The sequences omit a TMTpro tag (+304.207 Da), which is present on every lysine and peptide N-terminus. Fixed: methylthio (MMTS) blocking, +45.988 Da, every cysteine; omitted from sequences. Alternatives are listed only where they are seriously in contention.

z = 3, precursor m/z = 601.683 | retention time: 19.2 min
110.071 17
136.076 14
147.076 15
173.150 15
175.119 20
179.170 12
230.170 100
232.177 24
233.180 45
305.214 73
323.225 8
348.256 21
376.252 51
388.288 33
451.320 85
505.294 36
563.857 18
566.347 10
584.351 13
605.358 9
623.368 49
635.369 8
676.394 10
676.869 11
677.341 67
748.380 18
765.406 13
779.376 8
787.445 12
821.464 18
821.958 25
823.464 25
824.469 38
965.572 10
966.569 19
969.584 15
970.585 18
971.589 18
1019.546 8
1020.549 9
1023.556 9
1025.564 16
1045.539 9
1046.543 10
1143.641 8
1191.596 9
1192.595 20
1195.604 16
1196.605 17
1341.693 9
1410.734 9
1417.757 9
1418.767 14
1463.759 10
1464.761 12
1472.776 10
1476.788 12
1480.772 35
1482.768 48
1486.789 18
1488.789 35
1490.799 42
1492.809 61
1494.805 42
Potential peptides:
- AEGDAKGDK	very high
Theoretical neutral mass: 1802.0356 Da | Cleavages seen: 7 of 8 | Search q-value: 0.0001 | Protein: Non-histone chromosomal protein HMG-17 (HMGN2, P05204) | Location: 6-14 | Stretches of unproven order: G3-D4
Fragment annotation:
| m/z | ion |
|---|---|
| 305.214 | cleaved tag |
| 348.256 | a1 |
| 376.252 | b1 |
| 451.320 | y1 |
| 505.294 | b2 |
| 563.857 | y5^2 |
| 566.347 | y2 |
| 605.358 | y3-H2O |
| 623.368 | y3 |
| 676.394 | int(GDAK) |
| 676.869 | b8^2 |
| 677.341 | b4 |
| 748.380 | b5 |

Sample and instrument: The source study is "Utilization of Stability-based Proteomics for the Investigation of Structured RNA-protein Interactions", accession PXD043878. Derived from Homo sapiens. Sample details: strain: LNCaP; material: nuclear lysate. Digestion of the proteins employed trypsin. The measurements used Orbitrap Exploris 480 as the mass spectrometer and HCD for fragmentation.